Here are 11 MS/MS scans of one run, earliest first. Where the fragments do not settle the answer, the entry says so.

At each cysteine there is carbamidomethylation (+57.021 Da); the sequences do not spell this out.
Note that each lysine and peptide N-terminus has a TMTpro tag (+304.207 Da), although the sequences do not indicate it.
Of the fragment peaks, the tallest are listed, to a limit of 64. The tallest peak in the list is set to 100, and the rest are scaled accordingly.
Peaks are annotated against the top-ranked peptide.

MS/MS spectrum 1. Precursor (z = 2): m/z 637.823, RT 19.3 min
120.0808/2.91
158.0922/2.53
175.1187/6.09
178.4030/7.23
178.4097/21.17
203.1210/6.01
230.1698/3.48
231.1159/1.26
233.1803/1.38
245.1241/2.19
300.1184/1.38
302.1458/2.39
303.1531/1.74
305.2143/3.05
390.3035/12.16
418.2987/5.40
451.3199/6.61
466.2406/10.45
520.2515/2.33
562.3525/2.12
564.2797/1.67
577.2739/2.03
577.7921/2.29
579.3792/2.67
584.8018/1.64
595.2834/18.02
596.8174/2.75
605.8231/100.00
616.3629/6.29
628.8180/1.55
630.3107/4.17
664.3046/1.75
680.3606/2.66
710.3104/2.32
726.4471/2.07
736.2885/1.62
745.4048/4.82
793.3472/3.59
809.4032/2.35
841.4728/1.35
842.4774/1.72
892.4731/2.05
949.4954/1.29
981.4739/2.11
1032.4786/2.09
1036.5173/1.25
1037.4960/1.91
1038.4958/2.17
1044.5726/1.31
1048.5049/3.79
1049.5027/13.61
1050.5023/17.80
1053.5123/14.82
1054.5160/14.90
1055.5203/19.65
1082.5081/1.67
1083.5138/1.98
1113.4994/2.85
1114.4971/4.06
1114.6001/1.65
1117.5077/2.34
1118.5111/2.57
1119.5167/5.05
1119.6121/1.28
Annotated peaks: 120.0808 is imm(F), 158.0922 is y1-NH3, 175.1187 is y1, 245.1241 is y2-NH3, 302.1458 is y3-NH3, 305.2143 is tag ion, 390.3035 is a1, 418.2987 is b1, 466.2406 is y4, 577.2739 is y5-H2O, 595.2834 is y5, 605.8231 is precursor-CH4SO^2, 616.3629 is b3-CH4SO, 628.8180 is precursor-H2O^2, 680.3606 is b3, 710.3104 is y6, 745.4048 is b4-CH4SO, 793.3472 is y7-CH4SO, 809.4032 is b4, 892.4731 is b5-CH4SO, 949.4954 is b6-CH4SO, 1082.5081 is b7-H2O, 1083.5138 is b7-H2O 13C
Proposed peptide: IM[Oxidation]DEFGSR
Confidence in the match: near certain
Bonds covered: 5 of 7
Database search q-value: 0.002
Organism: Homo sapiens

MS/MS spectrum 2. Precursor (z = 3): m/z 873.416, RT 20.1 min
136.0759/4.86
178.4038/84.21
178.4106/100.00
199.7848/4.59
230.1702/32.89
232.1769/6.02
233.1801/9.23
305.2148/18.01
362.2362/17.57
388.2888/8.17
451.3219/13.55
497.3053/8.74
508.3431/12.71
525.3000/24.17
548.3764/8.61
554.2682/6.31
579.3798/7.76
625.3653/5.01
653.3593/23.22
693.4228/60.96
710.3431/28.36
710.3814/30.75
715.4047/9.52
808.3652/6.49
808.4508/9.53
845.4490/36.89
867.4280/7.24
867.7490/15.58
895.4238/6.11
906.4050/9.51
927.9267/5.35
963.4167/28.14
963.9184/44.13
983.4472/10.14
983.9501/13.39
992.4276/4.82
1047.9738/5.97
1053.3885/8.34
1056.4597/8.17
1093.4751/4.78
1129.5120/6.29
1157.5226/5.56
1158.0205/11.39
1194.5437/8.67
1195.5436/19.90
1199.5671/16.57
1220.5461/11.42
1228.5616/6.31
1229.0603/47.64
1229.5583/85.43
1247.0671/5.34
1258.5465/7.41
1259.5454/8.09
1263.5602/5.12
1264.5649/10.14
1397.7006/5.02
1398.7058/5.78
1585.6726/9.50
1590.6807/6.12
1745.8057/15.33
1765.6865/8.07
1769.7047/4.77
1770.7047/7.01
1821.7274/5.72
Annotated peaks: nothing assigned
Proposed peptide: unknown

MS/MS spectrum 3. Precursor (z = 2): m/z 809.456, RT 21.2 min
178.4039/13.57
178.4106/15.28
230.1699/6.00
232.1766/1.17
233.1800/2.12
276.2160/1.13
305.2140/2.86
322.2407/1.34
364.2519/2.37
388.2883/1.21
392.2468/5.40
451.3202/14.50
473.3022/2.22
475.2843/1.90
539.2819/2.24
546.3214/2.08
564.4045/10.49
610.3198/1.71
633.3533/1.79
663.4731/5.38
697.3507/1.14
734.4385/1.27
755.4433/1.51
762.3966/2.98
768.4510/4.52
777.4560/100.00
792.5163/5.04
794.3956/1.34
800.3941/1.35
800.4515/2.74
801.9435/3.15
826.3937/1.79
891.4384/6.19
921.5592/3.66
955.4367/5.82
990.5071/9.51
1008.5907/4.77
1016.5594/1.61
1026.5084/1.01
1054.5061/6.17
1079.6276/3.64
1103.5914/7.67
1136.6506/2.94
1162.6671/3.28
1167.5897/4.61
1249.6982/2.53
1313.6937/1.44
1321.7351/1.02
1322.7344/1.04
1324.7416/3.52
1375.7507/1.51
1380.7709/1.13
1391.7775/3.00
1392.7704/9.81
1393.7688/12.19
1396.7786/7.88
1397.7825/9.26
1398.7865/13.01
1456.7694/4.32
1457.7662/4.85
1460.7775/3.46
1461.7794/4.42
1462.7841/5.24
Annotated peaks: 305.2140 is tag ion, 364.2519 is a1, 392.2468 is b1, 451.3202 is y1, 475.2843 is b2-CH4SO, 539.2819 is b2, 546.3214 is b3-CH4SO, 564.4045 is y2, 610.3198 is b3, 633.3533 is b4-CH4SO, 663.4731 is y3, 697.3507 is b4, 762.3966 is b5-CH4SO, 777.4560 is precursor-CH4SO^2, 792.5163 is y4, 800.4515 is precursor-H2O^2, 826.3937 is b5, 891.4384 is b6-CH4SO, 921.5592 is y5, 955.4367 is b6, 990.5071 is b7-CH4SO, 1008.5907 is y6, 1026.5084 is a7, 1054.5061 is b7, 1079.6276 is y7, 1103.5914 is b8-CH4SO, 1162.6671 is y8-CH4SO, 1167.5897 is b8
Proposed peptide: SM[Oxidation]ASEEVLK
Confidence in the match: near certain
Bonds covered: 8 of 8
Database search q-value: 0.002
Organism: Homo sapiens

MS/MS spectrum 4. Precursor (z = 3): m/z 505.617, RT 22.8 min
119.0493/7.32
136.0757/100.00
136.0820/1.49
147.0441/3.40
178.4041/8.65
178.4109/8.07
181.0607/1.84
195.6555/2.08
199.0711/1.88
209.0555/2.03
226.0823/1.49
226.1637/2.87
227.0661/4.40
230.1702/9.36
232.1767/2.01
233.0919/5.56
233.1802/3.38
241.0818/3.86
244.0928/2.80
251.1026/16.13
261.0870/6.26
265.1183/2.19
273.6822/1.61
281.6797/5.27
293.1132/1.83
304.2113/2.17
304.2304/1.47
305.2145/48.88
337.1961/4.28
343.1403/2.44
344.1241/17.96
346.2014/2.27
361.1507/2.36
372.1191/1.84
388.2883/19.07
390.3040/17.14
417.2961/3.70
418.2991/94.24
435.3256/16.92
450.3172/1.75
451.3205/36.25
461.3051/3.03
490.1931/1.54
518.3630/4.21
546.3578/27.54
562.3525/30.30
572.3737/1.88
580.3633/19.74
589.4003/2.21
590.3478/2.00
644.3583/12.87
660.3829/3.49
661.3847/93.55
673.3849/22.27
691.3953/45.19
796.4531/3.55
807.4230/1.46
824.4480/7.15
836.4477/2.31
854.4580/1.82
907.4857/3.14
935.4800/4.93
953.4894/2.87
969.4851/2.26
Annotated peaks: 136.0757 is imm(Y), 226.1637 is y1^2, 241.0818 is E[Dehydrated]E internal, 244.0928 is QD internal, 281.6797 is y2-H2O^2, 305.2145 is tag ion, 337.1961 is y3-H2O^2, 346.2014 is y3^2, 390.3040 is a1, 418.2991 is b1, 451.3205 is y1, 518.3630 is a2, 546.3578 is b2, 562.3525 is y2-H2O, 580.3633 is y2, 644.3583 is b3-NH3, 661.3847 is b3, 673.3849 is y3-H2O, 691.3953 is y3, 796.4531 is a4, 807.4230 is b4-NH3, 824.4480 is b4, 836.4477 is y4-H2O, 854.4580 is y4, 907.4857 is a5, 935.4800 is b5, 969.4851 is y5
Proposed peptide: LQDYE[Dehydrated]EK
Confidence in the match: very likely
Close rivals: LQDYEE[Dehydrated]K (long shot)
Bonds covered: 6 of 6
Organism: Homo sapiens

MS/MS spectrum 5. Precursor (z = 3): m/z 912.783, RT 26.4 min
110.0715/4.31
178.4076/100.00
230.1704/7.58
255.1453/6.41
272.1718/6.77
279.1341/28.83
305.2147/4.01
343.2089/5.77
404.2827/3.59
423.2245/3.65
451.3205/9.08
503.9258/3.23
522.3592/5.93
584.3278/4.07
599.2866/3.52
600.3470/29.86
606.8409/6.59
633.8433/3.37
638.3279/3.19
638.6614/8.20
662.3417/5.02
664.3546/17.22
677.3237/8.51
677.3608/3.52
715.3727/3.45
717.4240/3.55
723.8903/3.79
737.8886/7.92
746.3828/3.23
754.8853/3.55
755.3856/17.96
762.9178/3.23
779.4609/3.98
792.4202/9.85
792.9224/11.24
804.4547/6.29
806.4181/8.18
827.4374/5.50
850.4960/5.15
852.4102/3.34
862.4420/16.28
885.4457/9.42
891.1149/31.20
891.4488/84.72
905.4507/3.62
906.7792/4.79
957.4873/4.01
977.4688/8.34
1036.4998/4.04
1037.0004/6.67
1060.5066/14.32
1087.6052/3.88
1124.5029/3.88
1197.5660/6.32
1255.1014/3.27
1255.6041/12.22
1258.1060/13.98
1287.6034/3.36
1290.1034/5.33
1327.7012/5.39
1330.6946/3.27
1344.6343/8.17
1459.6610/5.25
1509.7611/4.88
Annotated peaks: 110.0715 is imm(H), 255.1453 is y2-NH3, 272.1718 is y2, 305.2147 is tag ion, 343.2089 is y3, 600.3470 is y6, 606.8409 is b6^2, 664.3546 is b7^2, 715.3727 is y7, 737.8886 is b8^2, 806.4181 is b9^2, 862.4420 is y8, 891.1149 is precursor-CH4SO^3, 891.4488 is precursor-CH4SO^3 13C, 906.7792 is precursor-NH3^3, 977.4688 is y9, 1060.5066 is y10-CH4SO, 1124.5029 is y10, 1197.5660 is y11-CH4SO, 1327.7012 is b7, 1344.6343 is y12-CH4SO, 1459.6610 is y13-CH4SO
Proposed peptide: SKGESDDFHM[Oxidation]DFDSAVAPR at M+1
Confidence in the match: near certain
Bonds covered: 10 of 18
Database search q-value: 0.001
Organism: Homo sapiens

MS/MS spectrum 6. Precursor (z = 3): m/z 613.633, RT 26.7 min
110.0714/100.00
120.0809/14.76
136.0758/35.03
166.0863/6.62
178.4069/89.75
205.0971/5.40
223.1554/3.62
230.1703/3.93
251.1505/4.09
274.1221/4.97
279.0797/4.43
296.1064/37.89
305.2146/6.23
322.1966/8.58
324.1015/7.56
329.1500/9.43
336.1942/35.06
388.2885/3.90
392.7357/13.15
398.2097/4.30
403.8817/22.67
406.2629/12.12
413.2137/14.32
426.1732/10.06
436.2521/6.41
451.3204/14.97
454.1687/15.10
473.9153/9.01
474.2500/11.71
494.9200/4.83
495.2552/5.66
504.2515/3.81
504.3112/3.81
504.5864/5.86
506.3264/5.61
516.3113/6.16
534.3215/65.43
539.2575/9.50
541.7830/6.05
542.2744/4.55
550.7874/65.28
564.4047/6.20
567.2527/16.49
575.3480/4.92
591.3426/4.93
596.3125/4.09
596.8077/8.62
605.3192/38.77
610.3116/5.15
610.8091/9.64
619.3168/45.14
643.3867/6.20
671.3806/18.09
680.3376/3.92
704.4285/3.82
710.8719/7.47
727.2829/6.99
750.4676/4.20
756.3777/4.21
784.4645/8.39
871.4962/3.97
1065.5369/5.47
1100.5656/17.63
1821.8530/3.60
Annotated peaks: 110.0714 is imm(H), 120.0809 is imm(F), 136.0758 is imm(Y), 166.0863 is y1, 223.1554 is HL-CO internal, 251.1505 is HL internal, 274.1221 is IC internal, 296.1064 is CY-CO internal, 305.2146 is tag ion, 324.1015 is CY internal, 329.1500 is y2, 336.1942 is b3^2, 392.7357 is b4^2, 406.2629 is b1, 436.2521 is b5^2, 454.1687 is SNDH internal, 506.3264 is a2, 516.3113 is b2-H2O, 534.3215 is b2, 541.7830 is b7-H2O^2, 542.2744 is b7-NH3^2, 550.7874 is b7^2, 610.3116 is b8-H2O^2, 610.8091 is b8-NH3^2, 619.3168 is b8^2, 643.3867 is a3, 671.3806 is b3, 784.4645 is b4, 871.4962 is b5, 1100.5656 is b7
Proposed peptide: TQHLSNDHICYF
Confidence in the match: near certain
Bonds covered: 9 of 11
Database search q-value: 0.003
Organism: Homo sapiens

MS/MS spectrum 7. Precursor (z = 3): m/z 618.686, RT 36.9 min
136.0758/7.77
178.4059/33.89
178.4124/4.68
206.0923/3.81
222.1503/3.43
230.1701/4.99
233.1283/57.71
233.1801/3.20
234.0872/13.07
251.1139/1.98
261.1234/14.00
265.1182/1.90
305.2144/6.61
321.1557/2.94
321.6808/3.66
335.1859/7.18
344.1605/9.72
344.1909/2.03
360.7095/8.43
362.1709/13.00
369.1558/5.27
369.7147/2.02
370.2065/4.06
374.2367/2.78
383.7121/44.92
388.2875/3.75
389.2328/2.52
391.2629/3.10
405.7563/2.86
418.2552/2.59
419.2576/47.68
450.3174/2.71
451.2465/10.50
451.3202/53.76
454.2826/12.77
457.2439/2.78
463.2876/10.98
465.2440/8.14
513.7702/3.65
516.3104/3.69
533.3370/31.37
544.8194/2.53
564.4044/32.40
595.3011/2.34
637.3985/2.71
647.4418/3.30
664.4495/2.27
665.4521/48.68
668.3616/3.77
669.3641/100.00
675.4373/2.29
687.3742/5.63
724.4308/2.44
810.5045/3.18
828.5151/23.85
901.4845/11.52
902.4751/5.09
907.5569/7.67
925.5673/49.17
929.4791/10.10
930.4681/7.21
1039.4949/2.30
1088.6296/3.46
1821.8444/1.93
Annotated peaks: nothing assigned
Proposed peptide: unidentified

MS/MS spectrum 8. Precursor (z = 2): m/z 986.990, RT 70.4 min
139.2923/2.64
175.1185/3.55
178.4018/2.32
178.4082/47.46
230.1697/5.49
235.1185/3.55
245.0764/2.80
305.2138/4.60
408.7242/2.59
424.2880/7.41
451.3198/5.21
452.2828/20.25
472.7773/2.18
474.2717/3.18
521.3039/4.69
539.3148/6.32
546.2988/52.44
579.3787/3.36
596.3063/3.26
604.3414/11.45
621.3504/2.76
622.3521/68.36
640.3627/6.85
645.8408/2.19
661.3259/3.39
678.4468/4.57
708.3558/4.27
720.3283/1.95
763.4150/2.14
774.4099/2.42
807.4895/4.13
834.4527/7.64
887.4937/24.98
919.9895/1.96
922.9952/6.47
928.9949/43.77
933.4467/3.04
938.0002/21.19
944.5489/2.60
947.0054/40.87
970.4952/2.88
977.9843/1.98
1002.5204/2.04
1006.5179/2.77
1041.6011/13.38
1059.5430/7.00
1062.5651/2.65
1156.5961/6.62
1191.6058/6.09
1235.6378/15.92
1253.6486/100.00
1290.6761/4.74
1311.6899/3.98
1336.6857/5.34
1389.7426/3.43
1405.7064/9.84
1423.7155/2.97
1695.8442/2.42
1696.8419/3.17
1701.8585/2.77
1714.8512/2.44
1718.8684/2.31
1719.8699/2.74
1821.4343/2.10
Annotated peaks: 175.1185 is y1, 305.2138 is tag ion, 424.2880 is a1, 452.2828 is b1, 521.3039 is b2-H2O, 539.3148 is b2, 546.2988 is y6, 622.3521 is b3-H3PO4, 661.3259 is y7, 720.3283 is b3, 774.4099 is y8, 887.4937 is y9, 938.0002 is precursor-H3PO4^2, 977.9843 is precursor-H2O^2, 1002.5204 is y10, 1059.5430 is y11, 1156.5961 is y12, 1235.6378 is y13-H2O, 1253.6486 is y13, 1336.6857 is y14-H3PO4, 1423.7155 is y15-H3PO4
Proposed peptide: FST[Phospho]PPGDLLDGGLSGR
Confidence in the match: near certain
Bonds covered: 11 of 15
Organism: Homo sapiens

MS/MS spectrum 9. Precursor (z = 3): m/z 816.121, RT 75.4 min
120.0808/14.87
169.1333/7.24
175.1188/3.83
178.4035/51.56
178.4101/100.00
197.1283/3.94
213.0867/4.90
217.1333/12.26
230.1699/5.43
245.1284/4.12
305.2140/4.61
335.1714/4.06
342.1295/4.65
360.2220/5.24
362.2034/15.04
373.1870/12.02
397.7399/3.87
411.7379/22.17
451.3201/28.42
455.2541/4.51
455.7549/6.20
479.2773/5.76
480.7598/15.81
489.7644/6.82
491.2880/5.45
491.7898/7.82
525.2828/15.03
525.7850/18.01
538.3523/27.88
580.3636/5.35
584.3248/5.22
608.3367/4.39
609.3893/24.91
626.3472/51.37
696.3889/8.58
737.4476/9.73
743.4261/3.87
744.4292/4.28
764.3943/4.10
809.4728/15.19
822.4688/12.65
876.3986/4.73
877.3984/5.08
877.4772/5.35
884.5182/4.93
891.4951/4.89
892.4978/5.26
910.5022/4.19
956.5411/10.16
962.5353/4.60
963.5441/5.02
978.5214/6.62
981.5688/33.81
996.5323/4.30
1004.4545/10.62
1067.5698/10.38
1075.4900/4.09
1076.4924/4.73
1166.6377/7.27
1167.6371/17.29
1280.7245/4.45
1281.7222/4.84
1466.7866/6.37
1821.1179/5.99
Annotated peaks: 120.0808 is imm(F), 305.2140 is tag ion, 360.2220 is y4-H2O^2, 373.1870 is PFQ internal, 451.3201 is y1, 479.2773 is b2, 491.2880 is y6^2, 538.3523 is y2, 584.3248 is y8^2, 608.3367 is b3-H2O, 609.3893 is y3, 626.3472 is b3, 737.4476 is y4, 822.4688 is b5, 884.5182 is y5, 891.4951 is b6-H2O, 892.4978 is b6-H2O 13C, 978.5214 is b7-H2O, 981.5688 is y6, 996.5323 is b7, 1067.5698 is b8, 1166.6377 is b9, 1167.6371 is y8, 1280.7245 is y9, 1281.7222 is y9 13C
Proposed peptide: SSFPVSSAVLGEPFQASK
Confidence in the match: near certain
Bonds covered: 13 of 17
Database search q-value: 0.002
Organism: Homo sapiens

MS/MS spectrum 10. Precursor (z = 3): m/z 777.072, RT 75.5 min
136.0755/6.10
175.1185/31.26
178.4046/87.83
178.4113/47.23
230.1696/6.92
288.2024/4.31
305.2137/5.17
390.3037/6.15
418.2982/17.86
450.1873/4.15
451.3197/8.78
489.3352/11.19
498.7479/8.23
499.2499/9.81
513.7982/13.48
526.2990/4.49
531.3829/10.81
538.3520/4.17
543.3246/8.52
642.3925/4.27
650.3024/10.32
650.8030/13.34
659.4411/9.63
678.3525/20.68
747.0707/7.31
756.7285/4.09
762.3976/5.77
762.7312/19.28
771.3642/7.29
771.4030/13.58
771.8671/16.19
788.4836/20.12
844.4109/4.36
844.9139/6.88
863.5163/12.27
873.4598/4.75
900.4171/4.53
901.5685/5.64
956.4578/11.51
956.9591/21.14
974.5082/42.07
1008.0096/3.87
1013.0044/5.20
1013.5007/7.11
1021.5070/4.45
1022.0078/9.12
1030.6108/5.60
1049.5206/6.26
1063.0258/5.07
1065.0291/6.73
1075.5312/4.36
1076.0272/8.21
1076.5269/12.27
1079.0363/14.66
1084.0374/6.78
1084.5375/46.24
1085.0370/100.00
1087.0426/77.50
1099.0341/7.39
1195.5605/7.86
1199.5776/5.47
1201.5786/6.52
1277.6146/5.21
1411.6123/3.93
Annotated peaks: 175.1185 is y1, 288.2024 is y2, 305.2137 is tag ion, 390.3037 is a1, 418.2982 is b1, 526.2990 is y5-NH3, 531.3829 is b2, 543.3246 is y5, 642.3925 is y6, 650.3024 is y12^2, 650.8030 is y12^2 13C, 659.4411 is b3, 771.3642 is y14^2, 771.4030 is precursor-NH3^3, 788.4836 is b4, 873.4598 is y8, 901.5685 is b5, 956.4578 is y17^2, 956.9591 is y17^2 13C, 974.5082 is y9, 1030.6108 is b6, 1411.6123 is y13-NH3
Proposed peptide: ILQEIESTDTACVGPTLR plus a sodium ion in place of a proton (+21.982 Da), site not determined
Confidence in the match: very likely
Organism: Homo sapiens

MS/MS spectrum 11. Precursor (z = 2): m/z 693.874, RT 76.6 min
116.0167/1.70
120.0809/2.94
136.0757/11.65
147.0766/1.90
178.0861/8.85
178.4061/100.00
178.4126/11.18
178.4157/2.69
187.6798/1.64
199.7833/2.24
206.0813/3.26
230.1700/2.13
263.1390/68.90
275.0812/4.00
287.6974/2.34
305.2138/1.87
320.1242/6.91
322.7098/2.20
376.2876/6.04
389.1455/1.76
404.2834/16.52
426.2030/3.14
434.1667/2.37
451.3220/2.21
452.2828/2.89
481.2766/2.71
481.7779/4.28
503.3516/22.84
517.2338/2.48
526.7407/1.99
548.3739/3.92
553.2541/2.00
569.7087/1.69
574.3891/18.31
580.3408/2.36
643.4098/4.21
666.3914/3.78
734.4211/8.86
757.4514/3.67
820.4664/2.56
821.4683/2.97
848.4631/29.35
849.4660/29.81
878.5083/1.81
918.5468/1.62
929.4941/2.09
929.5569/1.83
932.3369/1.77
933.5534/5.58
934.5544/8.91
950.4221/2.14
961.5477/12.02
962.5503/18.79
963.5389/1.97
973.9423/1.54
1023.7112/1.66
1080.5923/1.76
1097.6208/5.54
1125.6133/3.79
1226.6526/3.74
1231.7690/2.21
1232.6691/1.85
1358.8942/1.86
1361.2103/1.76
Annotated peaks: 120.0809 is imm(F), 136.0757 is imm(Y), 263.1390 is y2, 305.2138 is tag ion, 376.2876 is a1, 404.2834 is b1, 426.2030 is y3, 503.3516 is b2, 574.3891 is b3, 734.4211 is b4, 820.4664 is a5, 848.4631 is b5, 849.4660 is b5 13C, 933.5534 is a6, 961.5477 is b6
Proposed peptide: VVACNLYPF
Confidence in the match: near certain
Bonds covered: 7 of 8
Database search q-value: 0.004
Organism: Homo sapiens

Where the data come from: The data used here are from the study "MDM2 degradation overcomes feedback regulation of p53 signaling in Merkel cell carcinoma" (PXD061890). The sample was obtained from Homo sapiens. Peptides were generated by digestion with trypsin. Which instrument and fragmentation? Orbitrap Fusion Lumos and HCD.